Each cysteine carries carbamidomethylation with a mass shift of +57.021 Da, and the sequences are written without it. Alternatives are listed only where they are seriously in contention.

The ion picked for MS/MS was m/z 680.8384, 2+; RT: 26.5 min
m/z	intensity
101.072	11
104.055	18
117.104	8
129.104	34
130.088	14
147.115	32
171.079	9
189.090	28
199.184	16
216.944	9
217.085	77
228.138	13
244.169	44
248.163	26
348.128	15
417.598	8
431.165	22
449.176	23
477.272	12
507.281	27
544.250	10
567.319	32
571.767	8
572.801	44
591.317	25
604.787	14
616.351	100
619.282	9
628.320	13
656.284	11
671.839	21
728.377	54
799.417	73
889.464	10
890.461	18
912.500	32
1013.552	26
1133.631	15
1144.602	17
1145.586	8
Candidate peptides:
1. SEMTLAHNTQTK (99%)
Molecular formula: C55H93N17O21S
Calculated mass: 1359.6453 Da
Mass error: +12.5 ppm
Explained intensity: 66%
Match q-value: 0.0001
Species: Carnobacterium maltaromaticum
Observed mass: 1359.662 Da
Fragment ions: 101.072 Imm-Q, 104.055 Imm-M, 129.104 y1-18, 130.088 y1-17, 147.115 y1, 189.090 a2, 217.085 b2, 248.163 y2, 348.128 b3, 431.165 b4-18, 449.176 b4, 477.272 y4, 507.281 y9^2, 544.250 b5-18, 572.801 y10^2, 591.317 y5, 628.320 y11-18^2, 671.839 parent-18^2, 728.377 y6, 799.417 y7, 912.500 y8, 1013.552 y9, 1144.602 y10

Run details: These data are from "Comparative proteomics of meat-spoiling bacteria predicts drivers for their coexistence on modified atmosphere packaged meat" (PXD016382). Protease for the digest: trypsin. Note that the data were acquired on Q Exactive HF-X with HCD fragmentation.